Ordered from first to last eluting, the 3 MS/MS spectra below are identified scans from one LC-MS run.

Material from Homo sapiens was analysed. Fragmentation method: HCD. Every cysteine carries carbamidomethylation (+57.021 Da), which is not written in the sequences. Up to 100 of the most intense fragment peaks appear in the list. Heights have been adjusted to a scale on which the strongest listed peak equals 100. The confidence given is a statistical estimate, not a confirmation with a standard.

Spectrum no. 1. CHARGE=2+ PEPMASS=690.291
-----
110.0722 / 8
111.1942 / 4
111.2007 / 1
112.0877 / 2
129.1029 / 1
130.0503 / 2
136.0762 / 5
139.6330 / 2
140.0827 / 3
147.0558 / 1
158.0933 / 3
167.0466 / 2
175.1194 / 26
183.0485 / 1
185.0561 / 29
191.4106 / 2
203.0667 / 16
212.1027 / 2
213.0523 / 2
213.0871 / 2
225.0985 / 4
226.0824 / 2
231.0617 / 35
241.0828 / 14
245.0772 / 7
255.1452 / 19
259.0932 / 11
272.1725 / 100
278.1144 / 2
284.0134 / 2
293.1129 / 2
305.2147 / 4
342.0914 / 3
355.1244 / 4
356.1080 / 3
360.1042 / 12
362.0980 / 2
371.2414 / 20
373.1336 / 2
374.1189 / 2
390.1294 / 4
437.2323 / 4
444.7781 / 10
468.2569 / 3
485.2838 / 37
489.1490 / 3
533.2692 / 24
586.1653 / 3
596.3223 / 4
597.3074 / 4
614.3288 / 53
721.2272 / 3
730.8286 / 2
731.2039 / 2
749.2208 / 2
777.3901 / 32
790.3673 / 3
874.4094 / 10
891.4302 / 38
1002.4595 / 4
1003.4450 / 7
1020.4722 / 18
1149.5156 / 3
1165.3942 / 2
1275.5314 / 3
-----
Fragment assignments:
| m/z | ion |
|---|---|
| 112.0877 | Imm-R-NH3 |
| 136.0762 | Imm-Y |
| 158.0933 | y1-NH3+ |
| 175.1194 | y1+ |
| 203.0667 | a2+ |
| 213.0523 | b2-H2O+ |
| 231.0617 | b2+ |
| 241.0828 | internal-EE-H2O |
| 245.0772 | internal-DE |
| 255.1452 | y2-NH3+ |
| 259.0932 | internal-EE |
| 272.1725 | y2+ |
| 278.1144 | internal-NY |
| 293.1129 | internal-YE |
| 342.0914 | b3-H2O+ |
| 355.1244 | internal-EEN-H2O |
| 356.1080 | internal-DEE-H2O |
| 360.1042 | b3+ |
| 371.2414 | y3+ |
| 373.1336 | internal-EEN |
| 374.1189 | internal-DEE |
| 468.2569 | y4-NH3+ |
| 485.2838 | y4+ |
| 489.1490 | b4+ |
| 586.1653 | b5-NH3+ |
| 596.3223 | y5-H2O+ |
| 614.3288 | y5+ |
| 749.2208 | b6-NH3+ |
| 777.3901 | y6+ |
| 874.4094 | y7-NH3+ |
| 891.4302 | y7+ |
| 1002.4595 | y8-H2O+ |
| 1003.4450 | y8-NH3+ |
| 1020.4722 | y8+ |
| 1149.5156 | y9+ |
Best match: DDEENYENVPR
Chance of being right: 99%
Other possibilities: none

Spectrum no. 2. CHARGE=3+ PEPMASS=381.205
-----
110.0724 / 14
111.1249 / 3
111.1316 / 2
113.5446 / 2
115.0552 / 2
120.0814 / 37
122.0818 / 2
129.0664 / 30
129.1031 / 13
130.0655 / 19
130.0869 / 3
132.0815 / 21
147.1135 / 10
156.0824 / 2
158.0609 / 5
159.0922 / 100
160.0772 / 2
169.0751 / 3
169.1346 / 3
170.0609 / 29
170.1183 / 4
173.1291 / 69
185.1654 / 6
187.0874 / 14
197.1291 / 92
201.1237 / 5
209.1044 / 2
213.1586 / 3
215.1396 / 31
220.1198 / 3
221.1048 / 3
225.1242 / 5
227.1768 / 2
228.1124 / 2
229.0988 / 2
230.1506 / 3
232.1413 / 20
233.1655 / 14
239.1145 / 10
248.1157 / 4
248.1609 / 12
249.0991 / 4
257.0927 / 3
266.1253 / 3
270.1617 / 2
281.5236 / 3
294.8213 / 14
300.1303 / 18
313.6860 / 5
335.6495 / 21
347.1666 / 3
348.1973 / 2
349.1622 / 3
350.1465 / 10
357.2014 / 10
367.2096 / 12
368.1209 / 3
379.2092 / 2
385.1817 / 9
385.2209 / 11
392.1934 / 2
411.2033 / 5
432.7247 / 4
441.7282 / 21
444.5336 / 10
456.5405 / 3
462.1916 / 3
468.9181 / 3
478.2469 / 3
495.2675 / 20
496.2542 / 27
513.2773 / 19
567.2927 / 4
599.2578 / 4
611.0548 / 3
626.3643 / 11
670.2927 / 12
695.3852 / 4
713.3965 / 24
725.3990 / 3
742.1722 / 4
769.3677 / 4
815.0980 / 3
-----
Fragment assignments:
| m/z | ion |
|---|---|
| 110.0724 | Imm-H |
| 129.1031 | y1-H2O+ |
| 130.0869 | y1-NH3+ |
| 147.1135 | y1+ |
| 159.0922 | Imm-W |
| 215.1396 | a2+ |
| 225.1242 | b2-H2O+ |
| 230.1506 | y2-H2O+ |
| 248.1609 | y2+ |
| 313.6860 | y5++ |
| 348.1973 | y6-H2O++ |
| 357.2014 | y6++ |
| 367.2096 | y3-H2O+ |
| 379.2092 | internal-IQH |
| 385.2209 | y3+ |
| 411.2033 | b3-H2O+ |
| 441.7282 | y7-NH3++ |
| 495.2675 | y4-H2O+ |
| 496.2542 | y4-NH3+ |
| 513.2773 | y4+ |
| 626.3643 | y5+ |
| 695.3852 | y6-H2O+ |
| 713.3965 | y6+ |
Best match: Q[+0.9840]IWSIQHTK
Chance of being right: 99%
Other possibilities: none

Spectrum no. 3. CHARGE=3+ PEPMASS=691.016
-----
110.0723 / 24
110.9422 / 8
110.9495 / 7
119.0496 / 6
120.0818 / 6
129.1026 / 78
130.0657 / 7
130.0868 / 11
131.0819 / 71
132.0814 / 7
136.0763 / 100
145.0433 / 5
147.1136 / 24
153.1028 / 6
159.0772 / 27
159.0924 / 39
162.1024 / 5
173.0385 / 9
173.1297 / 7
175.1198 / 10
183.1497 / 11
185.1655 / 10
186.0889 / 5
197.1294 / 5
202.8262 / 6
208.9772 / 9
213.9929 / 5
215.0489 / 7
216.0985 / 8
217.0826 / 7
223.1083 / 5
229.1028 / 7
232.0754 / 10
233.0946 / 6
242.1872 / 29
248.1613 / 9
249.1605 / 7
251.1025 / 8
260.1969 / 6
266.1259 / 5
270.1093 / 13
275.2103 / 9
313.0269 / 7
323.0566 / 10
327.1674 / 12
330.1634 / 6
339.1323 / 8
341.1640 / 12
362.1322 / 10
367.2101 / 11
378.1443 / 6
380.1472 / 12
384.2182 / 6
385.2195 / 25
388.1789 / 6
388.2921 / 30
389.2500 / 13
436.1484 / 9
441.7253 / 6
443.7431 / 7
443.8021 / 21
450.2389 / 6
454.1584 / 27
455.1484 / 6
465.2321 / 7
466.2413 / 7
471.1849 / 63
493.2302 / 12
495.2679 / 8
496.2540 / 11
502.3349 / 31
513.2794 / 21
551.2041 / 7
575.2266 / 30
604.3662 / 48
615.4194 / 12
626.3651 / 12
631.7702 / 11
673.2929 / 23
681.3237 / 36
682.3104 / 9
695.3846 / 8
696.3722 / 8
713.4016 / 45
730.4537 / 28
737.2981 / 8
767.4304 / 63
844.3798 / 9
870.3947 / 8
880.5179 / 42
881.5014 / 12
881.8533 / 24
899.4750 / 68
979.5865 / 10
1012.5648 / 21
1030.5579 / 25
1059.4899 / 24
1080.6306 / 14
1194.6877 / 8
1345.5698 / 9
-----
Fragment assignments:
| m/z | ion |
|---|---|
| 110.0723 | Imm-H |
| 129.1026 | y1-H2O+ |
| 130.0868 | y1-NH3+ |
| 136.0763 | Imm-Y |
| 147.1136 | y1+ |
| 159.0924 | Imm-W |
| 248.1613 | y2+ |
| 270.1093 | b3+ |
| 339.1323 | b4-H2O+ |
| 367.2101 | y3-H2O+ |
| 385.2195 | y3+ |
| 441.7253 | y7-NH3++ |
| 450.2389 | y7++ |
| 454.1584 | b5-NH3+ |
| 466.2413 | internal-SIQH |
| 471.1849 | b5+ |
| 495.2679 | y4-H2O+ |
| 496.2540 | y4-NH3+ |
| 513.2794 | y4+ |
| 551.2041 | b6-NH3+ |
| 626.3651 | y5+ |
| 681.3237 | b7+ |
| 695.3846 | y6-H2O+ |
| 696.3722 | y6-NH3+ |
| 713.4016 | y6+ |
| 844.3798 | b8+ |
| 899.4750 | y7+ |
| 1012.5648 | y8+ |
| 1059.4899 | b10+ |
Best match: PGDSNPIYSQIWSIQHTK
Chance of being right: 99%
Other possibilities: none